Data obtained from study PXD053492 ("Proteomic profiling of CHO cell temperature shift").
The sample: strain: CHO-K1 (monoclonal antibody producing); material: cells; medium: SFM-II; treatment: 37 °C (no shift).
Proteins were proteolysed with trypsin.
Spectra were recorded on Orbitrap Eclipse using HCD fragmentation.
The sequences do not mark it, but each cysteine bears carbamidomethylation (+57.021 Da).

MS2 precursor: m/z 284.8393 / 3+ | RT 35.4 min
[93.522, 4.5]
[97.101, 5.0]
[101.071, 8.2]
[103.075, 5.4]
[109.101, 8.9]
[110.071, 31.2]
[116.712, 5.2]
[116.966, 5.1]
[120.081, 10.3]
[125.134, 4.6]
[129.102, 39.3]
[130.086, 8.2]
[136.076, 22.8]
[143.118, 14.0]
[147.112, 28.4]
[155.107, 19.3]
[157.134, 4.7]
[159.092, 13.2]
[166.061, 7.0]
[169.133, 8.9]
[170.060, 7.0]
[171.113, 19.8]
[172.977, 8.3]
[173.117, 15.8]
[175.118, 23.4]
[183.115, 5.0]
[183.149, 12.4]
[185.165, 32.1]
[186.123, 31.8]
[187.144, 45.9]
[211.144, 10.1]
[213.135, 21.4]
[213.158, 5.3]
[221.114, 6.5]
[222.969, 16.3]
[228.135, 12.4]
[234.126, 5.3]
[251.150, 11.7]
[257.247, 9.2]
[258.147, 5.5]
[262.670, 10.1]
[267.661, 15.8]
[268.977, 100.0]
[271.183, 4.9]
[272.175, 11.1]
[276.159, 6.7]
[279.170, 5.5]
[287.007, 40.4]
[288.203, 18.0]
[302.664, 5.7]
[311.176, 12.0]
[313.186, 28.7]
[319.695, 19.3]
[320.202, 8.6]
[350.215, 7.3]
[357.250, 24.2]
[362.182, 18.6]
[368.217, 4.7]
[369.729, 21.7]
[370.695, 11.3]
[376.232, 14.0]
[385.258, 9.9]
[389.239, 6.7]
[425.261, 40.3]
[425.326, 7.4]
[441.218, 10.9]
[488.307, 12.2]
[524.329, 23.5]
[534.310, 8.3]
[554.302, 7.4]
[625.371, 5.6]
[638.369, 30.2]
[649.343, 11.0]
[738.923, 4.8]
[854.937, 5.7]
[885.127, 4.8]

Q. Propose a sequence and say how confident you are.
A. NLISHLR [95%]

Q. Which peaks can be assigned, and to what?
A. 425.261 y3, 110.071 imm. H, 175.118 y1, 369.729 y6(2+), 213.135 y3(2+), 288.203 y2, 228.135 b2, 625.371 y5, 279.170 parent-NH3(3+)